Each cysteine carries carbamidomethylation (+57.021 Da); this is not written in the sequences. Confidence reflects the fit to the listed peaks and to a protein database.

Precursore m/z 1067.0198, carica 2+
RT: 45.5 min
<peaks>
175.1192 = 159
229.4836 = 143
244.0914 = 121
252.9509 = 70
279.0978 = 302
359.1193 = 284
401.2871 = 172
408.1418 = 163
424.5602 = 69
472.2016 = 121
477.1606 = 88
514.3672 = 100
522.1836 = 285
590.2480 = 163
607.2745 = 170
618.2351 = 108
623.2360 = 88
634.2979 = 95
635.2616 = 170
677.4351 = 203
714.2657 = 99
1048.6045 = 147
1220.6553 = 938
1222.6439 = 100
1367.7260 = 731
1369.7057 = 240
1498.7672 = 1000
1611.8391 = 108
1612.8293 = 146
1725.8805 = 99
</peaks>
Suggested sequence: YDENIMFGDEIEYIIIR
Match confidence: confident
Other contenders: nothing close
Molecular formula: C97H145N21O31S
Theoretical neutral mass: 2132.0136 Da
Mass error: +5.4 ppm
Share of listed intensity explained: 83%
Neutral mass: 2132.025 Da
Residues whose order the peaks leave open: Y1-D2, G8-D9, E10-E12
Fragment matches:
<peaks>
175.1192 = 159 "y1"
229.4836 = 143 "?"
244.0914 = 121 "int EN"
252.9509 = 70 "?"
279.0978 = 302 "b2"
359.1193 = 284 "int DEN"
401.2871 = 172 "y3"
408.1418 = 163 "b3"
424.5602 = 69 "?"
472.2016 = 121 "int DENI"
477.1606 = 88 "?"
514.3672 = 100 "y4"
522.1836 = 285 "b4"
590.2480 = 163 "?"
607.2745 = 170 "a5"
618.2351 = 108 "b5-NH3"
623.2360 = 88 "?"
634.2979 = 95 "?"
635.2616 = 170 "b5"
677.4351 = 203 "y5"
714.2657 = 99 "?"
1048.6045 = 147 "y8"
1220.6553 = 938 "y10"
1222.6439 = 100 "?"
1367.7260 = 731 "y11"
1369.7057 = 240 "?"
1498.7672 = 1000 "y12"
1611.8391 = 108 "y13"
1612.8293 = 146 "y13 isotope"
1725.8805 = 99 "y14"
</peaks>

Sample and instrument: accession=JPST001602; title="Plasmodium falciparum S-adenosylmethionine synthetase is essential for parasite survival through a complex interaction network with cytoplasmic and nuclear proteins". Recorded for this sample: organism: Plasmodium falciparum; strain: NF54; extract: streptavidin pull-down of biotinylated proteins; method: nanoLC-MS/MS Orbitrap Exploris 480 DDA positive mode. The peptides come from proteins digested with trypsin. The fragments were produced by HCD.